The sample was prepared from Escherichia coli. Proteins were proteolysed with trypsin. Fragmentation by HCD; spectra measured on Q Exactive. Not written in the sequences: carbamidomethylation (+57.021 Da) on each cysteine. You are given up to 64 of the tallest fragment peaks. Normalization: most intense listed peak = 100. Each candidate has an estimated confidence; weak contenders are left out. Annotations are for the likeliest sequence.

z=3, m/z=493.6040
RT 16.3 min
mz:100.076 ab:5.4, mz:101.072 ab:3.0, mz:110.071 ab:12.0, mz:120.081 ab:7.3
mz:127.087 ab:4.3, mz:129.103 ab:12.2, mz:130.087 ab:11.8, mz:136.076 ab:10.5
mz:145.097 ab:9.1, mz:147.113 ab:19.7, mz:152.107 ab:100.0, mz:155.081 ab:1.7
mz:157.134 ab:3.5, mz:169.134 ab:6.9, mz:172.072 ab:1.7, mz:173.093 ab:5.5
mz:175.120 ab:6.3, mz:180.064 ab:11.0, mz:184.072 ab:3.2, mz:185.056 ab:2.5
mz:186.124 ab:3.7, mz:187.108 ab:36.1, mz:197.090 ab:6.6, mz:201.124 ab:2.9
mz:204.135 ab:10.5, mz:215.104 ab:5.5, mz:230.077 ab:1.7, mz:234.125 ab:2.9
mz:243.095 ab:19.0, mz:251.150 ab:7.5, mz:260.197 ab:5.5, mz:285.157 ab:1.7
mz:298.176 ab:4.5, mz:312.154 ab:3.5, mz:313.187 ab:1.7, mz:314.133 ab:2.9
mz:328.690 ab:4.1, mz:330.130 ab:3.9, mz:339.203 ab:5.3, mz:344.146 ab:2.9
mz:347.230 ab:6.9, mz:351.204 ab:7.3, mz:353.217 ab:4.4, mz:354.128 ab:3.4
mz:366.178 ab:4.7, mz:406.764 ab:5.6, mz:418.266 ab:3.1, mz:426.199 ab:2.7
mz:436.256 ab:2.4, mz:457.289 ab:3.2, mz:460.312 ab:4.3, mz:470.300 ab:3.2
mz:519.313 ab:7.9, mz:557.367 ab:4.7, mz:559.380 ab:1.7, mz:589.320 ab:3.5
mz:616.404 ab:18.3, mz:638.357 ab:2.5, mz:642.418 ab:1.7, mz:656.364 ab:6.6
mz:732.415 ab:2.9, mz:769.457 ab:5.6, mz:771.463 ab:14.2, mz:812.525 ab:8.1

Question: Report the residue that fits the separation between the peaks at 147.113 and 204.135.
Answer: A residue mass of 57.021, that of glycine (G), matches the observed gap of 57.022.

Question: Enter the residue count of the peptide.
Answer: 13 residues in total.

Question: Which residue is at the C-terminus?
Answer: Lysine, K.

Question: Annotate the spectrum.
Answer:
110.071 → H immonium
129.103 → y1-H2O
130.087 → y1-NH3
147.113 → y1
186.124 → y2-H2O
187.108 → y2-NH3
201.124 → y4-NH3(2+)
204.135 → y2
230.077 → b2
285.157 → NGI internal
328.690 → y6(2+)
418.266 → y4
426.199 → b3
519.313 → y5
638.357 → y6-H2O
769.457 → y7

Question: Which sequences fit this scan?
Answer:
  NDK[Crotonyl]NGIIHTTIGK [99%]

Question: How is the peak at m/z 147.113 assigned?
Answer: The peak at m/z 147.113 belongs to y1, i.e. the last residue (K), charge 1+.